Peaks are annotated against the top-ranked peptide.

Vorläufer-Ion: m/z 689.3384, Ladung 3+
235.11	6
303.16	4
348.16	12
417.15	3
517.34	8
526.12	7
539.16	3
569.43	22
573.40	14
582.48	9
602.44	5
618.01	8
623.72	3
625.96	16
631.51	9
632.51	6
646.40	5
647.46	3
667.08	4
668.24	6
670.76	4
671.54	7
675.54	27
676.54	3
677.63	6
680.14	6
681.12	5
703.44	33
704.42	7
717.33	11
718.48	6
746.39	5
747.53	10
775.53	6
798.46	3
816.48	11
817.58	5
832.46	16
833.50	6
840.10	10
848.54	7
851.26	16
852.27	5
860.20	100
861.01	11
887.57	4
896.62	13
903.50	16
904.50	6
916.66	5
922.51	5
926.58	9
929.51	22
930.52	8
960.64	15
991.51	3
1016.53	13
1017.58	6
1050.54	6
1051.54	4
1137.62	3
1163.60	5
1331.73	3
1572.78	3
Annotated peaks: y4 (517.34), y5 (646.40), y6 (703.44), y7 (832.46), y8 (903.50), y9 (1050.54), y10 (1137.62), y10 2+ (569.43), y11 2+ (625.96), y12 2+ (675.54), y14 2+ (747.53), y16 2+ (860.20), y17 2+ (916.66), b2 (235.11), b3 (348.16), b7 (717.33), b8 (816.48), b9 (929.51), b10 (1016.53), b11 (1163.60), b11 2+ (582.48), b12 2+ (618.01), b15 2+ (775.53), b16 2+ (840.10), b17 2+ (896.62), b18 2+ (960.64), y12-H2O (1331.73), b8-H2O (798.46), b17-H2O 2+ (887.57), b5 or b11-H2O 2+ (573.40), y16-H2O 2+ or y16-NH3 2+ (851.26), y6 iso1 (704.42), b7 iso1 (718.48), b8 iso1 (817.58), y7 iso1 (833.50), y8 iso1 (904.50), b9 iso1 (930.52), b10 iso1 (1017.58), y9 iso1 (1051.54)
Leading candidate: YAIPQGSVISM(ox)AEGEEIQK (confident, 99%)
Mods: oxidation on M11
Precursor mass error: -5.0 ppm
Backbone bonds with an ion: 15 of 18
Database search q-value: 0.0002
Residues whose order the peaks leave open: Y1-A2, P4-Q5, G6-S7

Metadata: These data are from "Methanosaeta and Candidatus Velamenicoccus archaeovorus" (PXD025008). Sample details: run type: fraction series; organism: Methanosaeta and Candidatus Velamenicoccus archaeovorus (enrichment culture); material: cells; medium: methanogenic medium with limonene as carbon source; extract: 10 000 S pellet (10kS cells); fraction: gel slice 01. Proteins were subjected to digestion with trypsin. Run on LTQ Orbitrap Velos, fragmented with CID. The fragment scans are low resolution (about ±0.5 m/z).